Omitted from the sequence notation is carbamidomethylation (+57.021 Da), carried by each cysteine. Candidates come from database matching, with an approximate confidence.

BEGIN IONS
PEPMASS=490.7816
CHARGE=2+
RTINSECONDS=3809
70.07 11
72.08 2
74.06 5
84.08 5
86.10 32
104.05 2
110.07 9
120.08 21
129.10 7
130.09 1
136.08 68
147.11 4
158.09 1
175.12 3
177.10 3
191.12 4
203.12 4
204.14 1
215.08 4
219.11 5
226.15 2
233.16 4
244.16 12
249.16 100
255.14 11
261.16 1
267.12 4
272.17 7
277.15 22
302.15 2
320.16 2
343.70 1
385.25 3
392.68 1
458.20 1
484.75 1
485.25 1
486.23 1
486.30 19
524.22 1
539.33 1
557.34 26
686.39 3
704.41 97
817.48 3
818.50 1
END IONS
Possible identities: {"YIFATLPR": "secure"}
Modifications: none
Molecular formula: C48H73N11O11
Calculated mass: 979.5491 Da
Precursor error: -0.5 ppm
Backbone bonds with an ion: 7 of 7
Matched peaks:
imm P: 70.07
imm T: 74.06
imm L/I: 86.10
imm F: 120.08
imm Y: 136.08
y1-NH3: 158.09
y1: 175.12
internal FA-CO: 191.12
internal FA: 219.11
internal IF-CO: 233.16
a2: 249.16
y2-NH3: 255.14
internal IF: 261.16
y2: 272.17
b2: 277.15
internal FAT-H2O: 302.15
internal FAT: 320.16
y6-H2O^2: 343.70
y3: 385.25
y4: 486.30
y5-H2O: 539.33
y5: 557.34
y6-H2O: 686.39
y6: 704.41
y7: 817.48

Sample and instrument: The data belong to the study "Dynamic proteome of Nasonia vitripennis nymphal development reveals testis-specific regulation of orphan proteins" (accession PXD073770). Organism(s): Nasonia vitripennis. Proteins were cut into peptides with trypsin. The mass spectrometer used for acquisition was Q Exactive HF.